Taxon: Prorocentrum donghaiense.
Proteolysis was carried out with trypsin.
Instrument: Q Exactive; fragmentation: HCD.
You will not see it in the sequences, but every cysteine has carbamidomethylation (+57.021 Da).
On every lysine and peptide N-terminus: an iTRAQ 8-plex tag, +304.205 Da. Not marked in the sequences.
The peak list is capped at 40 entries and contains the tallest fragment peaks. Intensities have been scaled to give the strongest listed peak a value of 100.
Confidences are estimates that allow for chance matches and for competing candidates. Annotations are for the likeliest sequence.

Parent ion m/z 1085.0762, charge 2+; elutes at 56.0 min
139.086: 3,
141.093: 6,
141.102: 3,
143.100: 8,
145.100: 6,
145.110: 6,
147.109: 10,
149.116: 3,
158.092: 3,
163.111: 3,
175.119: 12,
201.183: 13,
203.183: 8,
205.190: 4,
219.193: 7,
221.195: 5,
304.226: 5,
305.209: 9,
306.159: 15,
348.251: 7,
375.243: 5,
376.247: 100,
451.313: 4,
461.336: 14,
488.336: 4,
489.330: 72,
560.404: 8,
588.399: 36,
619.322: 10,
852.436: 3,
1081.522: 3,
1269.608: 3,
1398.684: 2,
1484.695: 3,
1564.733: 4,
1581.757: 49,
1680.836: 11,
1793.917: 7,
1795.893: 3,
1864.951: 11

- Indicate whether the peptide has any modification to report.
  No, nothing to report.

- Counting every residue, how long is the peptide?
  Its length is 18 residues.

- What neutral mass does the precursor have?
  It is 2168.138 Da, since (m/z − 1.00728) × 2 gives that value.

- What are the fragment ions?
  175.119 y1 +R
306.159 y2 +M
619.322 y5 +ALE
1081.522 y9
1269.608 y11 +ST
1484.695 y14 +SGA
1581.757 y15 +P
1680.836 y16 +V
1793.917 y17 +I
376.247 b1 +A
489.330 b2 +I
588.399 b3 +V
158.092 y1-NH3
1564.733 y15-NH3
348.251 a1
461.336 a2
560.404 a3
305.209 tag ion

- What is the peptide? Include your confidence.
  AIVPSGASTGIYEALEMR (0.99)

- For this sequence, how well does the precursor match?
  The expected m/z is 1085.0800, making the error -3.5 ppm.

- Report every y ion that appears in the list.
  y1, y2, y5, y9, y11, y14, y15, y16 and y17.